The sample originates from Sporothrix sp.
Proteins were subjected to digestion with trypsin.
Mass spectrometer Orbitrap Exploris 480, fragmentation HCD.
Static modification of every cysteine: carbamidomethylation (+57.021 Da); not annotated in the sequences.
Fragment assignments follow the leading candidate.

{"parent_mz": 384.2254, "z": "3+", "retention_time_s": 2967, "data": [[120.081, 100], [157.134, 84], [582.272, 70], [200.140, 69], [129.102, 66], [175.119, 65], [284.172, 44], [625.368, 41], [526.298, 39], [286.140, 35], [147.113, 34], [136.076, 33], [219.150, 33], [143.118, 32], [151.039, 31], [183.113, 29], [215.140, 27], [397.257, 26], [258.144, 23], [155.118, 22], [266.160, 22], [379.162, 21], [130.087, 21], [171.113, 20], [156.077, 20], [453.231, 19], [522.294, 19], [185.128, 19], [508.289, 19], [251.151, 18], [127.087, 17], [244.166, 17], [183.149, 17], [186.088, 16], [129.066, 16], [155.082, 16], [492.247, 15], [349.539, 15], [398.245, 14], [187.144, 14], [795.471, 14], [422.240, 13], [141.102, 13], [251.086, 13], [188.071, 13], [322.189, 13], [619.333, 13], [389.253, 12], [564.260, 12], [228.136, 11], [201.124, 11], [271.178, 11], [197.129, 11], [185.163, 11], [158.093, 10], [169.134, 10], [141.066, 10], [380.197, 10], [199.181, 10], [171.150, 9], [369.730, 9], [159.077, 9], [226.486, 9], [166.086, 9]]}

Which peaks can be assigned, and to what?
147.113: y1 +K
284.172: y2 +H
397.257: y3 +I
369.730: y6(2+) +LVE
795.471: y7 +G
398.245: y7(2+)
228.136: b2 +NL
526.298: b6
625.368: b7 +V
129.102: y1-H2O
130.087: y1-NH3
266.160: y2-H2O
508.289: b6-H2O
200.140: a2
186.088: int. GAG

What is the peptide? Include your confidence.
NLGAGLVEIHK
Certainty: confident, 99%
Also possible: none found

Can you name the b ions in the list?
b2, b6 and b7.

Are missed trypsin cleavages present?
No, none.